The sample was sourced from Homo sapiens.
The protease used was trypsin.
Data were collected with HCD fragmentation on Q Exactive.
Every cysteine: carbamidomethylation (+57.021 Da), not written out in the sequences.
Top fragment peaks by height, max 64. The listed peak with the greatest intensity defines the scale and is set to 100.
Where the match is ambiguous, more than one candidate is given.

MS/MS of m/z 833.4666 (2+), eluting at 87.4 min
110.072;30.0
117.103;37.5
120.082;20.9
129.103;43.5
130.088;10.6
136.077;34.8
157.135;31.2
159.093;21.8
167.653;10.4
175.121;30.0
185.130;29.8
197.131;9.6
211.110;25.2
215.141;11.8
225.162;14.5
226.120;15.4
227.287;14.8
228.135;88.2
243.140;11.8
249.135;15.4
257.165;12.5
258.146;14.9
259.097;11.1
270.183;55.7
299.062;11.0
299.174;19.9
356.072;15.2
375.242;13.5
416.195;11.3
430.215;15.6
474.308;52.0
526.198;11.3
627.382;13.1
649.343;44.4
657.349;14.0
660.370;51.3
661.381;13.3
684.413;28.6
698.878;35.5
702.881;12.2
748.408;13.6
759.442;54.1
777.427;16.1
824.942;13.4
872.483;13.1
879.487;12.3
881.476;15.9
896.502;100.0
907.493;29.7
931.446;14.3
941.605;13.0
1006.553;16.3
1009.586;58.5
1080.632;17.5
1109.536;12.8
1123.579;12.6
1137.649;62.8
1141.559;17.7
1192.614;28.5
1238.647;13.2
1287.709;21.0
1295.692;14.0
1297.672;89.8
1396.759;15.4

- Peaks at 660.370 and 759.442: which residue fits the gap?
  Difference 99.072, in line with valine (V) (residue mass 99.068).

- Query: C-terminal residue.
  R (arginine).

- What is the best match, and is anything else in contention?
  1. LGVVCGALHVADVSLR	secure

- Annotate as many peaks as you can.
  {"y1": 175.121, "y3": 375.242, "y4": 474.308, "y6": 660.370, "y7": 759.442, "y8": 896.502, "y9": 1009.586, "y10": 1080.632, "y11": 1137.649, "y12": 1297.672, "y12++": 649.343, "y13": 1396.759, "y13++": 698.878, "y14++": 748.408, "b3": 270.183, "b7": 657.349, "b9": 907.493, "b10": 1006.553, "b12": 1192.614, "y8-NH3": 879.487, "parent-NH3++": 824.942, "internal-AL-CO": 157.135, "internal-AL": 185.130, "H immonium": 110.072}

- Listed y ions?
  y1, y3, y4, y6, y7, y8, y9, y10, y11, y12, y13 and y14.

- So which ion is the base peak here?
  The signal at m/z 896.502 is annotated y8: the last 8 residues (HVADVSLR), charge 1+.

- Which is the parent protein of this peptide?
  Acetyl-CoA carboxylase 1 (ACACA, Q13085), residues 630 to 645.